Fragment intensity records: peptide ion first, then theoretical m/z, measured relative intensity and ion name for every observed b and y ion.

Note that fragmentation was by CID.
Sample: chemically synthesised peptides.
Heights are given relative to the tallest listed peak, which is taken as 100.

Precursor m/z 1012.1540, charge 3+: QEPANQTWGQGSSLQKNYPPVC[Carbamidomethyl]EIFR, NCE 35
435.271 | 2 y3; 509.263 | 22 y8 2+; 647.816 | 3 y10 2+; 668.300 | 3 b6; 711.864 | 7 y11 2+; 724.345 | 7 y5
769.348 | 2 b7; 775.893 | 5 y12 2+; 823.413 | 3 y6; 832.435 | 5 y13 2+; 870.919 | 5 b16 2+; 875.951 | 8 y14 2+
919.467 | 14 y15 2+; 920.466 | 37 y7; 927.940 | 22 b17 2+; 947.978 | 24 y16 2+; 955.427 | 7 b8; 1017.519 | 37 y8
1040.518 | 31 y18 2+; 1106.525 | 2 b20 2+; 1133.557 | 19 y19 2+; 1140.507 | 5 b10; 1156.059 | 2 b21 2+; 1180.582 | 12 y9
1184.081 | 12 y20 2+; 1248.110 | 14 y21 2+; 1284.560 | 2 b12; 1294.625 | 10 y10; 1305.132 | 17 y22 2+; 1340.651 | 3 y23 2+
1389.177 | 100 y24 2+; 1422.720 | 3 y11

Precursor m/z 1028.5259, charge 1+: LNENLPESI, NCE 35
357.177 | 4 b3; 445.229 | 100 y4; 471.220 | 18 b4; 558.313 | 12 y5; 584.304 | 98 b5; 672.356 | 5 y6
681.357 | 3 b6; 801.399 | 6 y7; 810.399 | 13 b7; 897.431 | 27 b8; 915.442 | 3 y8

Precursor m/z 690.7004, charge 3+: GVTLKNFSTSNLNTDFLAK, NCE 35
218.150 | 4 y2; 239.655 | 6 y4 2+; 258.145 | 9 b3; 297.168 | 2 y5 2+; 331.234 | 4 y3; 347.692 | 1 y6 2+
371.229 | 9 b4; 380.721 | 2 b7 2+; 404.714 | 4 y7 2+; 424.237 | 2 b8 2+; 461.256 | 7 y8 2+; 474.761 | 5 b9 2+
478.302 | 10 y4; 499.324 | 2 b5; 518.277 | 13 y9 2+; 561.793 | 24 y10 2+; 575.299 | 10 b11 2+; 593.329 | 15 y5
612.317 | 25 y11 2+; 613.367 | 80 b6; 631.841 | 45 b12 2+; 655.833 | 63 y12 2+; 694.377 | 6 y6; 729.367 | 55 y13 2+
739.386 | 8 b14 2+; 760.435 | 27 b7; 786.389 | 3 y14 2+; 796.899 | 6 b15 2+; 808.420 | 77 y7; 847.467 | 22 b8
850.436 | 45 y15 2+; 870.434 | 23 b16 2+; 906.978 | 25 y16 2+; 921.504 | 23 y8; 926.976 | 10 b17 2+; 948.515 | 45 b9
957.502 | 100 y17 2+; 962.494 | 17 b18 2+; 1007.036 | 5 y18 2+; 1035.547 | 15 y9; 1122.579 | 5 y10; 1149.590 | 4 b11
1262.674 | 2 b12

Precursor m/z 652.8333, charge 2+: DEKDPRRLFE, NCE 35
295.129 | 2 y2; 373.172 | 5 b3; 409.238 | 100 y6 2+; 449.230 | 3 b7 2+; 466.751 | 3 y7 2+; 488.199 | 30 b4
505.773 | 5 b8 2+; 530.799 | 17 y8 2+; 564.314 | 5 y4; 579.307 | 16 b9 2+; 595.320 | 52 y9 2+; 817.468 | 57 y6
897.454 | 2 b7; 932.495 | 3 y7; 1157.606 | 1 b9

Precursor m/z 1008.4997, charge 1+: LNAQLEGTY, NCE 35
427.230 | 17 b4; 469.193 | 3 y4; 540.314 | 26 b5; 582.277 | 21 y5; 669.357 | 81 b6; 710.336 | 19 y6
726.378 | 15 b7; 781.373 | 22 y7; 827.426 | 100 b8; 895.416 | 9 y8

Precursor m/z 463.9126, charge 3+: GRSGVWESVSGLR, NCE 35
173.116 | 2 y3 2+; 175.119 | 5 y1; 216.632 | 1 y4 2+; 229.130 | 2 b5 2+; 266.166 | 3 y5 2+; 288.203 | 4 y2
309.682 | 5 y6 2+; 322.169 | 7 b6 2+; 345.224 | 35 y3; 358.183 | 2 b4; 374.203 | 6 y7 2+; 386.690 | 29 b7 2+
430.206 | 17 b8 2+; 432.257 | 100 y4; 457.252 | 21 b5; 479.741 | 47 b9 2+; 523.257 | 40 b10 2+; 531.325 | 10 y5
545.288 | 3 y10 2+; 551.767 | 3 b11 2+; 588.804 | 3 y11 2+; 608.309 | 8 b12 2+; 618.357 | 16 y6; 643.331 | 8 b6
666.855 | 2 y12 2+; 747.400 | 2 y7; 772.374 | 6 b7; 859.406 | 2 b8

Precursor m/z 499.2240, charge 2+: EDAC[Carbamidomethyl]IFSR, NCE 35
175.119 | 3 y1; 245.077 | 3 b2; 262.151 | 37 y2; 316.114 | 1 b3; 341.671 | 6 y5 2+; 377.189 | 6 y6 2+
409.219 | 100 y3; 476.145 | 2 b4; 522.303 | 36 y4; 589.229 | 4 b5; 682.334 | 7 y5; 736.297 | 2 b6
753.371 | 7 y6

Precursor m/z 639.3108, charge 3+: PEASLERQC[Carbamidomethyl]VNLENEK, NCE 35
227.103 | 7 b2; 298.140 | 4 b3; 390.198 | 3 y3; 456.233 | 1 b8 2+; 498.256 | 1 b5; 519.241 | 2 y4
536.248 | 3 b9 2+; 585.782 | 3 b10 2+; 627.298 | 8 b6; 632.325 | 2 y5; 645.317 | 3 y10 2+; 699.346 | 3 b12 2+
709.838 | 10 y11 2+; 746.368 | 8 y6; 763.867 | 2 b13 2+; 766.380 | 10 y12 2+; 809.896 | 23 y13 2+; 820.888 | 2 b14 2+
845.436 | 100 y7; 885.410 | 3 b15 2+; 909.936 | 43 y15 2+; 911.458 | 4 b8; 1005.467 | 1 y8